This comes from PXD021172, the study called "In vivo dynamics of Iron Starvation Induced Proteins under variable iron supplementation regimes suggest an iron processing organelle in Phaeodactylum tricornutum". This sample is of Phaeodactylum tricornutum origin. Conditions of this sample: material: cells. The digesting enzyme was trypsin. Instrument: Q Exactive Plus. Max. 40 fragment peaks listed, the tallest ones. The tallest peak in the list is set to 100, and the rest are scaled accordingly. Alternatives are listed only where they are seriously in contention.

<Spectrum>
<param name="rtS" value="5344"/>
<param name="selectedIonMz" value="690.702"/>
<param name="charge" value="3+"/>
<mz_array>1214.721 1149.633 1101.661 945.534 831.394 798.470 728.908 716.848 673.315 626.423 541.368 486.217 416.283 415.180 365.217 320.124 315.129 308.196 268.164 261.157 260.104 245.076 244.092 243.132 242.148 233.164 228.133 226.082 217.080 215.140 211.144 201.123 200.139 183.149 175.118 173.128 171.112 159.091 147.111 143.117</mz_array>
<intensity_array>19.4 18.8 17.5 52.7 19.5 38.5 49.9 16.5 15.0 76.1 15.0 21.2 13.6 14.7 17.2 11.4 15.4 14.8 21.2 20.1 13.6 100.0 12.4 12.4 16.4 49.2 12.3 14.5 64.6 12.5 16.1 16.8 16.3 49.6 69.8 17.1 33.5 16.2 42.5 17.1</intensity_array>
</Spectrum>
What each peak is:
143.117: internal LG-CO
147.111: y1
171.112: internal LG
183.149: internal PL-CO
211.144: internal PL
215.140: internal EL-CO
217.080: a2
242.148: internal LGA
243.132: internal EL
245.076: b2
268.164: internal PLG
308.196: internal PPL
320.124: internal FD[Carbamidomethyl]
365.217: internal PPLG
415.180: b4
416.283: y4
486.217: b5
626.423: y6
728.908: y13^2
798.470: y7
945.534: y8
1149.633: y10
Candidate sequences:
- DELGAQPPLGFFD[Carbamidomethyl]PLGLVK	probable, 90%
Modified residues: carbamidomethylation on D13 | Calculated mass: 2069.0833 Da | Intensity explained: 65% | Cleavages seen: 10 of 18 | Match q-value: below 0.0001 | Protein match: Protein fucoxanthin chlorophyll a/c protein (PTTT1_LOCUS50574, A0A8J9X892) | Position in protein: 36-54 | Precursor neutral mass: 2069.084 Da